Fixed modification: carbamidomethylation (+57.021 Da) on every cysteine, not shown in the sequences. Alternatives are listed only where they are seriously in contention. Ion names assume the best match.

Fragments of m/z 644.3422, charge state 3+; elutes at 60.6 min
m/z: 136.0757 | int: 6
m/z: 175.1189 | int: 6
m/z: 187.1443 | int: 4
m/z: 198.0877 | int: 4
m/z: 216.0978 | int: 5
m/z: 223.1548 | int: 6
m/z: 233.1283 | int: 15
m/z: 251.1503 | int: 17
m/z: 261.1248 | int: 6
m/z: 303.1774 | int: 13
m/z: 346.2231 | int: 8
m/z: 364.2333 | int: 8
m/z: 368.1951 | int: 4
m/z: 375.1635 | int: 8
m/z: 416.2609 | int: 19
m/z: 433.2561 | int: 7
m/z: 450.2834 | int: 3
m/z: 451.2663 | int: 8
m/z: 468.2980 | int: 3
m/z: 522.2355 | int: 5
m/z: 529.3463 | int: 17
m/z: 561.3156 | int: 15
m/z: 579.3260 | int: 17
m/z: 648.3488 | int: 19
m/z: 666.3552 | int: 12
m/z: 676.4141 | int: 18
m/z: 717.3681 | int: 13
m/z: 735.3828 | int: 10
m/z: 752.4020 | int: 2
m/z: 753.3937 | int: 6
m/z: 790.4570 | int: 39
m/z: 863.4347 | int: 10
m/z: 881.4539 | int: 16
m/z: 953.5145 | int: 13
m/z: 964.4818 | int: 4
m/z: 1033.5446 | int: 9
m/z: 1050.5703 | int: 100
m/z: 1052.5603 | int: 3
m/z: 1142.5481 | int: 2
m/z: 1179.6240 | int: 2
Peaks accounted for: y1 +R (175.1189); y3 +GA (303.1774); y4 +L (416.2609); y5 +I (529.3463); y6 +F (676.4141); y7 +N (790.4570); y8 +Y (953.5145); y9 +P (1050.5703); b2 +HL (251.1503); b3 +L (364.2333); b4 +S (451.2663); b5 +Q (579.3260); b6 +S (666.3552); b7 +S (753.3937); b8 +Q (881.4539); y9-17 (1033.5446); b3-18 (346.2231); b4-18 (433.2561); b5-18 (561.3156); b6-18 (648.3488); b7-18 (735.3828); b7-18^2 (368.1951); b8-18 (863.4347); a2 (223.1548); int. SQ-18 (198.0877); int. SQ (216.0978); int. PY-28 (233.1283); int. PY (261.1248); int. PYN (375.1635); int. PYNF (522.2355); imm. Y (136.0757)
Candidate peptides:
* HLLSQSSQPYNFILGAR [99%]
Theoretical neutral mass: 1930.0061 Da; Backbone bonds with an ion: 14 of 16; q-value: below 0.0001; Source protein: Uncharacterized protein (SMACR_03255, A0A8S9A0D6); Location: 24-40; Protein's organism: Sordaria macrospora; Order not shown by the fragments: H1-L2, G15-A16

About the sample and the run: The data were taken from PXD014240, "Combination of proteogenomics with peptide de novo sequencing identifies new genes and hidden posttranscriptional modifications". The sample was taken from Sordaria macrospora. Recorded for this sample: strain: R19027 (wild type); genotype: wild type; genome: PRJNA391581; material: mycelium; time: 7 days; medium: BMM liquid medium; method: trypsin digestion, pH 8. Proteolytic enzyme: trypsin.